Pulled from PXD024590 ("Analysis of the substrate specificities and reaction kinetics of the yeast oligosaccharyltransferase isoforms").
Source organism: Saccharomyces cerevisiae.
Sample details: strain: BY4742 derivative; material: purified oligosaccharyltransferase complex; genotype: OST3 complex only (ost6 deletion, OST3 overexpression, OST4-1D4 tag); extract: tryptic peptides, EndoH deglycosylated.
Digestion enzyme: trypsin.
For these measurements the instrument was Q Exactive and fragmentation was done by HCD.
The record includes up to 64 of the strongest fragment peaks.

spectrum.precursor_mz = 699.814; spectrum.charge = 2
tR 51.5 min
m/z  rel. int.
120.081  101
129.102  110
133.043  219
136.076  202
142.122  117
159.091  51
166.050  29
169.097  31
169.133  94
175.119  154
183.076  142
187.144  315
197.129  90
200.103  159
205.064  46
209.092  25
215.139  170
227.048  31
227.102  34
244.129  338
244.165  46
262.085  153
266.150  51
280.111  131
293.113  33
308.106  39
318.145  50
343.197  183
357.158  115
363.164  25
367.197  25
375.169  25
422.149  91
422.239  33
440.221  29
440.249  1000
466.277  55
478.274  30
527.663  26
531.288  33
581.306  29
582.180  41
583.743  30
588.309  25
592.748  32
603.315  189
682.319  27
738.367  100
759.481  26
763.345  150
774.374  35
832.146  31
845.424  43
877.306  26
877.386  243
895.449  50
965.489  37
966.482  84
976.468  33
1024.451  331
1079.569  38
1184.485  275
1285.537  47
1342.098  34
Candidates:
1. ITC(cam)FNC(cam)YPVD(-h2o)K [strong, 90%]
Modified residues: carbamidomethylation on C3, carbamidomethylation on C6 and dehydration on D10; Formula: C62H91N15O18S2; Monoisotopic mass: 1397.6108 Da; Explained intensity: 71%; Cleavages seen: 9 of 10; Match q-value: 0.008; Measured neutral mass: 1397.613 Da; Residues the ladder does not order: D10-K11
What each peak is: 440.249 y4 | 244.129 y2 | 1024.451 y8 | 187.144 a2 | 1184.485 y9 | 877.386 y7 | 133.043 immonium C(cam) | 136.076 immonium Y | 603.315 y5 | 343.197 y3 | 215.139 b2 | 262.085 int. TC(cam) | 763.345 y6 | 280.111 int. C(cam)F-CO | 357.158 b3-H2O | 129.102 y1-H2O | 120.081 immonium F | 422.149 int. C(cam)FN | 197.129 b2-H2O | 1285.537 y10 | 582.180 int. C(cam)FNC(cam) | 308.106 int. C(cam)F | 227.102 y2-NH3 | 422.239 y4-H2O | 592.748 y9²⁺ | 583.743 y9-H2O²⁺ | 375.169 b3